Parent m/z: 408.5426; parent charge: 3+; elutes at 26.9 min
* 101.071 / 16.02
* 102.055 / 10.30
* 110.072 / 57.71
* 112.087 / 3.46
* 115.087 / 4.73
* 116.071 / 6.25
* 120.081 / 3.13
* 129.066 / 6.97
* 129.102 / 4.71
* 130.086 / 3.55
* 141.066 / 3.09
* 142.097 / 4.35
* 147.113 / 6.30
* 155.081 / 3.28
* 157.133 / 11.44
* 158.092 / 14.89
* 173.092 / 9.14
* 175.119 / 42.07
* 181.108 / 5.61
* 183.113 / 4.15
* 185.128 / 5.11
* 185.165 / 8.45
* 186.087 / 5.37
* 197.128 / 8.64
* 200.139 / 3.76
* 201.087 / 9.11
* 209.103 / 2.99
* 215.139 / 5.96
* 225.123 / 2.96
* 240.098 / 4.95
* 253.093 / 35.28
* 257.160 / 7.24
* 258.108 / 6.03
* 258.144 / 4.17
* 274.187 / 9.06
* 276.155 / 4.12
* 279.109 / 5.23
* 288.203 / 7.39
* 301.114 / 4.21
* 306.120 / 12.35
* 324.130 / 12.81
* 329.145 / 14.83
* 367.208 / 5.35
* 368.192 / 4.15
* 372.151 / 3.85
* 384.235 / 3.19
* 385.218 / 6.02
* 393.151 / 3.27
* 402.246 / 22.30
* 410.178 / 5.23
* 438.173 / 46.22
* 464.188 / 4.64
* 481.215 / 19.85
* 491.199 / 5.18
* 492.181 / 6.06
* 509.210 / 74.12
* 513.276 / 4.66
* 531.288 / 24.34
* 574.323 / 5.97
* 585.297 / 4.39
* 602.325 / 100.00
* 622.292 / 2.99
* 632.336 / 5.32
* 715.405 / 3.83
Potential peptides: {"HDANAIAEQVR": 0.99}
Molecular formula: C50H82N18O18; Matched intensity: 82%; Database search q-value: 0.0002
Assignments:
| m/z | ion |
|---|---|
| 101.071 | immonium Q |
| 102.055 | immonium E |
| 110.072 | immonium H |
| 112.087 | immonium R-17 |
| 157.133 | int. AI-28 |
| 158.092 | y1-17 |
| 173.092 | int. AE-28 |
| 175.119 | y1 |
| 185.128 | int. AI |
| 186.087 | int. AN |
| 201.087 | int. AE |
| 240.098 | int. EQ-18 |
| 253.093 | b2 |
| 257.160 | y2-17 |
| 258.108 | int. EQ |
| 274.187 | y2 |
| 301.114 | int. DAN |
| 306.120 | b3-18 |
| 324.130 | b3 |
| 329.145 | int. AEQ |
| 372.151 | int. DANA |
| 384.235 | y3-18 |
| 385.218 | y3-17 |
| 402.246 | y3 |
| 410.178 | a4 |
| 438.173 | b4 |
| 481.215 | a5 |
| 491.199 | b5-18 |
| 492.181 | b5-17 |
| 509.210 | b5 |
| 513.276 | y4-18 |
| 531.288 | y4 |
| 585.297 | y5-17 |
| 602.325 | y5 |
| 622.292 | b6 |
| 715.405 | y6 |

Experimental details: Organism of origin: Synechococcus elongatus PCC 7942 = FACHB-805. The study examines how thylakoid membranes and photosynthetic complexes are formed in the cyanobacterium Synechococcus elongatus PCC 7942. Thylakoid biogenesis was modulated by light: cultures were grown 14 days under growth light or high light, then the high-light culture was moved to low light for 5 days. Thylakoid membrane proteomes were compared across these stages by label-free quantification. The sample: strain: PCC 7942; material: isolated thylakoid membranes; genotype: wild type; medium: BG11; treatment: growth light (40 µmol photons m-2 s-1); time: 14 days. Protease for the digest: trypsin. Acquisition instrument: Q Exactive.